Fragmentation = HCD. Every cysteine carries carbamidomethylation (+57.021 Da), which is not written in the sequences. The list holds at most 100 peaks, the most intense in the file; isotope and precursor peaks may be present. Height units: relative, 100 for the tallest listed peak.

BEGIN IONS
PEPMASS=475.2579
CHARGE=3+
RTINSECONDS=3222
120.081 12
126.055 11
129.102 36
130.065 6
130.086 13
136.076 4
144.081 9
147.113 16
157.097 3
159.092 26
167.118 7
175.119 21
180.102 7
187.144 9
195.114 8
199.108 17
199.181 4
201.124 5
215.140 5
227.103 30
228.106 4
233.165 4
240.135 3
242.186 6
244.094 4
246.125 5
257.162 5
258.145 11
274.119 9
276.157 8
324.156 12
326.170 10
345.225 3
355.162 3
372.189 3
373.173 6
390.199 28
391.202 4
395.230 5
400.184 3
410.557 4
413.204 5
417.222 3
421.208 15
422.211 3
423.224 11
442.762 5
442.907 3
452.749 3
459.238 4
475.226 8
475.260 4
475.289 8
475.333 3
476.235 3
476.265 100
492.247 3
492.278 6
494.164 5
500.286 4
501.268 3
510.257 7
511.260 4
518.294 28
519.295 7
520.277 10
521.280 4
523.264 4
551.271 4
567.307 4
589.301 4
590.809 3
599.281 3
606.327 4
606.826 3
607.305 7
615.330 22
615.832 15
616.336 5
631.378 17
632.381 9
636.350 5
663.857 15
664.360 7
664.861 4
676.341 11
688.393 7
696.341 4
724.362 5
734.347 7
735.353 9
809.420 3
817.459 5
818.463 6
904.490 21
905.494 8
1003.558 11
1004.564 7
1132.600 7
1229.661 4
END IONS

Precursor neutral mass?
Using (m/z − 1.00728) × 3, the mass is 1422.752 Da.

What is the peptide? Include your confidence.
* PPPEVSWLKNEK	very high

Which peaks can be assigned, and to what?
129.102 (y1-H2O), 227.103 (int PE), 390.199 (y3), 518.294 (y4), 159.092 (W immonium), 615.330 (y10++), 904.490 (y7), 631.378 (y5), 199.108 (int PE-CO), 147.113 (y1), 663.857 (y11++), 421.208 (b4), 615.832 (y10++ M+1), 130.086 (y1-NH3), 324.156 (int PPE), 423.224 (int PPEV), 1003.558 (y8), 258.145 (y2-H2O), 520.277 (b5), 326.170 (int PEV), 632.381 (y5 M+1), 274.119 (int SW), 195.114 (b2), 905.494 (y7 M+1), 276.157 (y2), 664.360 (y11++ M+1), 1004.564 (y8 M+1), 510.257 (int PPEVS), 519.295 (y4 M+1), 167.118 (a2), 607.305 (b6), 1132.600 (y9), 242.186 (int LK), 373.173 (y3-NH3), 818.463 (y6 M+1), 817.459 (y6), 413.204 (int PEVS), 246.125 (int SW-CO), 616.336 (y10++ M+2), 664.861 (y11++ M+2), 228.106 (int PE M+1), 410.557 (y10+++), 696.341 (int PPEVSW), 589.301 (b6-H2O), 391.202 (y3 M+1), 244.094 (int NE), 1229.661 (y10), 521.280 (b5 M+1), 500.286 (y4-H2O), 511.260 (int PPEVS M+1), 606.327 (y10-H2O++), 475.260 (p+++), 501.268 (y4-NH3), 422.211 (b4 M+1), 442.907 (y11+++), 452.749 (y7++), 599.281 (int PEVSW), 606.826 (y10-H2O++ M+1), 372.189 (y3-H2O)